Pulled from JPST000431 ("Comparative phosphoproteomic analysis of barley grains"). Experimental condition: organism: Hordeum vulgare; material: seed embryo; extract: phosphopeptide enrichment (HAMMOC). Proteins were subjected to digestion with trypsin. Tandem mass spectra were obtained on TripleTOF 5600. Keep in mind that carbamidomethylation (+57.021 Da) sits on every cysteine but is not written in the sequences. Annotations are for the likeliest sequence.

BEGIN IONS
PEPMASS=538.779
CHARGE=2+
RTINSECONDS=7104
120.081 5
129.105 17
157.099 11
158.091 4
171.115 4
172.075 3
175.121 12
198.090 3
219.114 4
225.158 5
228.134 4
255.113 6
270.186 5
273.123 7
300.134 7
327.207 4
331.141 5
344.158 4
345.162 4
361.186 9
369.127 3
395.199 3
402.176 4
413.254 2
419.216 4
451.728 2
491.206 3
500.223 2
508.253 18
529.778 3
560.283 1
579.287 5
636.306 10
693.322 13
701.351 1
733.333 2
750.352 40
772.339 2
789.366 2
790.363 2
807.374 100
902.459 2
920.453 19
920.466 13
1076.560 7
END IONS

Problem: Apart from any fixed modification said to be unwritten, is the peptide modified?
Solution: Negative.

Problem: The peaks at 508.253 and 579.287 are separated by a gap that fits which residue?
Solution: The gap comes to 71.034. The residue that fits is alanine (A), residue mass 71.037.

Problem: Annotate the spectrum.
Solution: y1 +R (175.121); y3 +AD (361.186); y4 +F (508.253); y5 +A (579.287); y6 +G (636.306); y7 +G (693.322); y8 +G (750.352); y9 +G (807.374); y10 +L (920.453); b2 +GV (157.099); b3 +L (270.186); b4 +G (327.207); y1-NH3 (158.091); y2-NH3 (273.123); y3-NH3 (344.158); y8-NH3 (733.333); y9-H2O (789.366); y9-NH3 (790.363); y10-H2O (902.459); y10-H2O²⁺ (451.728); a2 (129.105); p-H2O²⁺ (529.778); internal AF (219.114); internal LGG (228.134); immonium F (120.081)

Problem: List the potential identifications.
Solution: GVLGGGGAFADR
Chance of being right: 0.99

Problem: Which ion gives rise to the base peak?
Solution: m/z 807.374 represents y9, namely the last 9 residues (GGGGAFADR), charge 1+.

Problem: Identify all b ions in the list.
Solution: b2, b3 and b4.

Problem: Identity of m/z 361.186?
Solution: Ion y3 is the peak at m/z 361.186: the last 3 residues (ADR), charge 1+.

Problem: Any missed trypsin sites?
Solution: None were missed.